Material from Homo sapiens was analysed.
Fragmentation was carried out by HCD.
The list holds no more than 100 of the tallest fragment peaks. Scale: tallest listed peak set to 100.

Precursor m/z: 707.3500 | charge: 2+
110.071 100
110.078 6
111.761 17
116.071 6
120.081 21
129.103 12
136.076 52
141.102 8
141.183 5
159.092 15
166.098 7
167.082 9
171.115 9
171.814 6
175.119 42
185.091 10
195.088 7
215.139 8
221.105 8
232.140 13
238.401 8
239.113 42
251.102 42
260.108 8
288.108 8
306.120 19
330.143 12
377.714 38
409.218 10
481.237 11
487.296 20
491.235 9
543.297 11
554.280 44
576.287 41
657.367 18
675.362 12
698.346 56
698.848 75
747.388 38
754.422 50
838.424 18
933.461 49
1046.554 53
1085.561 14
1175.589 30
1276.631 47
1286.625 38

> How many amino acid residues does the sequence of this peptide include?
Residues: 11.

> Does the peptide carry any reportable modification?
None to report.

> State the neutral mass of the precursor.
It is 1412.685 Da, since (m/z − 1.00728) × 2 gives that value.

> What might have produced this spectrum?
HTELWMEQALR
Match confidence: 0.99
Close rivals: -

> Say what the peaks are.
110.071 H immonium, 698.848 parent-NH3 2+, 698.346 parent-H2O 2+, 1046.554 y8, 933.461 y7, 1276.631 y10, 175.119 y1, 239.113 b2, 747.388 y6, 1175.589 y9, 487.296 y4, 159.092 W immonium, 481.237 b4, 221.105 b2-H2O

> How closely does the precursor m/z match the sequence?
The theoretical value, m/z 707.3508, yields a relative error of -1.1 ppm.

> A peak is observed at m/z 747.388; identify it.
m/z 747.388 = y6; the last 6 residues (MEQALR), charge 1+.